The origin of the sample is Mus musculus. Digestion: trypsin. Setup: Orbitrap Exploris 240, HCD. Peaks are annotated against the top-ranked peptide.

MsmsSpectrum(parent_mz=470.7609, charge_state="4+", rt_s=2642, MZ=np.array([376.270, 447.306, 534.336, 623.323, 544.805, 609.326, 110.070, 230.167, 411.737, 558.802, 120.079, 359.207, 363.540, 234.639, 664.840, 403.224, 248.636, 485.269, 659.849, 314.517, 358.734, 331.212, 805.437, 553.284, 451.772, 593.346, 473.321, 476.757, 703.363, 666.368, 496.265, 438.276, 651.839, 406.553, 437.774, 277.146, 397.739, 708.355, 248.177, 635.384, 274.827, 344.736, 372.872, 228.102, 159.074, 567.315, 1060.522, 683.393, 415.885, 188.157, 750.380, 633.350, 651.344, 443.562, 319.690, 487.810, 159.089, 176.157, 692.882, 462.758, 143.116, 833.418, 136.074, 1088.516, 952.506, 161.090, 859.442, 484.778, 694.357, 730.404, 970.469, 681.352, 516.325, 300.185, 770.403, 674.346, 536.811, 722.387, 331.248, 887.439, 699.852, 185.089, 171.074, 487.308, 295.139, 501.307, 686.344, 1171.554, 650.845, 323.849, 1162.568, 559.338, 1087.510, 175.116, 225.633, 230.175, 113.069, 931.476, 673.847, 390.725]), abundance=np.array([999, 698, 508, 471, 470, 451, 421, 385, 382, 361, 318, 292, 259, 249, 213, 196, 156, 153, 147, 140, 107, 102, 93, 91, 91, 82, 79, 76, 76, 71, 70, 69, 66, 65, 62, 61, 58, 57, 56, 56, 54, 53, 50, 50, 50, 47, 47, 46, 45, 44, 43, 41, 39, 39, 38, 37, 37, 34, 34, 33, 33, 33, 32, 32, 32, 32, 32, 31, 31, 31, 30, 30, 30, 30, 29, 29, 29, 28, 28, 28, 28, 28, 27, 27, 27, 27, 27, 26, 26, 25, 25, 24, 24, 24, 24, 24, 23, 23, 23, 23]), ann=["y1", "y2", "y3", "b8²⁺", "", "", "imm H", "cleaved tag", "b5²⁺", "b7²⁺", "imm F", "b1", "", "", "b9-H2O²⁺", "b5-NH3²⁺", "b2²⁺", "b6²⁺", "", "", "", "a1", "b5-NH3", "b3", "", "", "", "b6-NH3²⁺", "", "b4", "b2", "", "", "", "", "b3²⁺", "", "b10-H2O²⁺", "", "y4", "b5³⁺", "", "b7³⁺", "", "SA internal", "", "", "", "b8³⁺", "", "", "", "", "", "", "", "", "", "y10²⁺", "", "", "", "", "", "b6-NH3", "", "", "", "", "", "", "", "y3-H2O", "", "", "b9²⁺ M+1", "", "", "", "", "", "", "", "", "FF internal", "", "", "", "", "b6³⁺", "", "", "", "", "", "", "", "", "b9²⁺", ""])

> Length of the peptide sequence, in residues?
A total of 12 residues.

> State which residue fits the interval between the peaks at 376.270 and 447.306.
Gap 71.036: alanine (A), residue mass 71.037.

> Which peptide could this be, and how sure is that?
(+229.16)-EHGIRFFETSAK(+229.16)
Confidence in the match: 0.99

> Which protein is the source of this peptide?
Ras-related protein Rab-10 (Rab10, P61027), residues 143 to 154.